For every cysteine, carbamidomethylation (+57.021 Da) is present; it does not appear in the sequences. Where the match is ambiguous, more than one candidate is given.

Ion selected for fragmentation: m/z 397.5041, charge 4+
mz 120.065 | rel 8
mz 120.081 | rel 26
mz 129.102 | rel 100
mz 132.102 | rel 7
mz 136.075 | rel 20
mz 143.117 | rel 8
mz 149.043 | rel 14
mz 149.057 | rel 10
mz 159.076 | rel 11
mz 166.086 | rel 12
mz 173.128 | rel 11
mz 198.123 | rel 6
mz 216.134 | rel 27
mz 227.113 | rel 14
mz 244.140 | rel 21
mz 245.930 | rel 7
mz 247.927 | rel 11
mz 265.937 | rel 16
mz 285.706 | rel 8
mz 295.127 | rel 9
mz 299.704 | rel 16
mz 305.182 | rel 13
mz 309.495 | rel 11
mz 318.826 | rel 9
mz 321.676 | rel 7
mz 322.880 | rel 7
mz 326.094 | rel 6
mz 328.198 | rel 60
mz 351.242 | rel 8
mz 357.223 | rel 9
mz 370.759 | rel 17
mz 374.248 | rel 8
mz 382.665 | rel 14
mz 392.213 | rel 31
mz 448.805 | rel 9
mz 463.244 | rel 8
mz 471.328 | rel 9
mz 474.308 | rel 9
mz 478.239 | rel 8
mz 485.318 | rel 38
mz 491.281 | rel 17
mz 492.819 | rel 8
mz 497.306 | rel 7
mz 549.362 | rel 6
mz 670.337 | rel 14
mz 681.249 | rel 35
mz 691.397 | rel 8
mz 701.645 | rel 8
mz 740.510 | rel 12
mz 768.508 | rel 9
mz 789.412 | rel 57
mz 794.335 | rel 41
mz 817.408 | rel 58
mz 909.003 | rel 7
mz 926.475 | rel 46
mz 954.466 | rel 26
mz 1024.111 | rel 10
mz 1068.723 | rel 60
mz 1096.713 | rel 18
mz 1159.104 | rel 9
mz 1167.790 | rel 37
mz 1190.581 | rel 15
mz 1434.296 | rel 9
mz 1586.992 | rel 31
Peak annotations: 120.065: y1 +T; 305.182: y3 +KG; 392.213: y4 +S; 491.281: y5 +V; 691.397: y7 +SL; 244.140: b2 +SR; 357.223: b3 +I; 485.318: b4 +K; 299.704: b5²⁺ +L; 768.508: b7 +GL; 448.805: b8²⁺ +K; 1096.713: b10 +SL; 159.076: y2-H2O; 227.113: b2-NH3; 740.510: a7; 1068.723: a10; 1586.992: prec
Sequence: SRIKLGLKSLVSKGT (possible); else SRIKLGIKSLVSKGT (possible)
Leucine and isoleucine cannot be told apart here.
Observed mass: 1585.987 Da

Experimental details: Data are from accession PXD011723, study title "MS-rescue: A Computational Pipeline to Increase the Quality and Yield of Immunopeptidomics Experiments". Source species: Homo sapiens. Sample conditions: strain: Jurkat; material: cells; health: T-cell acute lymphoblastic leukemia; treatment: lysis with sodium deoxycholate; dose: 0.25% (w/v); extract: HLA class I immunoprecipitation (W6/32); fraction: pooled even fractions. These are peptides measured without any protease digest. Tandem mass spectra were obtained on Orbitrap Fusion Lumos.